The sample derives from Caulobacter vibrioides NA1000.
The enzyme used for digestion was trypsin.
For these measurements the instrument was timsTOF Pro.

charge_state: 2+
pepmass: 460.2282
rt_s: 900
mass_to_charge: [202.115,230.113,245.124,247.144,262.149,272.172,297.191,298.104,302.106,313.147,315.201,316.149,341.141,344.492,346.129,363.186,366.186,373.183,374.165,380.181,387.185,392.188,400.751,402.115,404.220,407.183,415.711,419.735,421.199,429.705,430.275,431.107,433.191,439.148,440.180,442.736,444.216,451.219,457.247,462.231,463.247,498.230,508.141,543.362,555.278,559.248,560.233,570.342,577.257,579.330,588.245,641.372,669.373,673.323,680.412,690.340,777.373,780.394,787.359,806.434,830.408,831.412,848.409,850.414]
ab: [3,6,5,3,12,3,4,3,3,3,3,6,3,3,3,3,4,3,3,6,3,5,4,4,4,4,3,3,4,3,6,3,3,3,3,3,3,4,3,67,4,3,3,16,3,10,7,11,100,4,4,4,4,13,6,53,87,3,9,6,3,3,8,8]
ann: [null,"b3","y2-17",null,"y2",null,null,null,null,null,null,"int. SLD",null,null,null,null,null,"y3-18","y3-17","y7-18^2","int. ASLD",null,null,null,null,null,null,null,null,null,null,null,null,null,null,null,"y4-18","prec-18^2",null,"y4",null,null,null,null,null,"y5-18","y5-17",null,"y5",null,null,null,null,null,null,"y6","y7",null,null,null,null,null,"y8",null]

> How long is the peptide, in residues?
9 amino acid residues.

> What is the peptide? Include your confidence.
1. AASLDAESR, 0.99

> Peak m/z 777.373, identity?
m/z 777.373 is identified as y7, representing the last 7 residues (SLDAESR), charge 1+.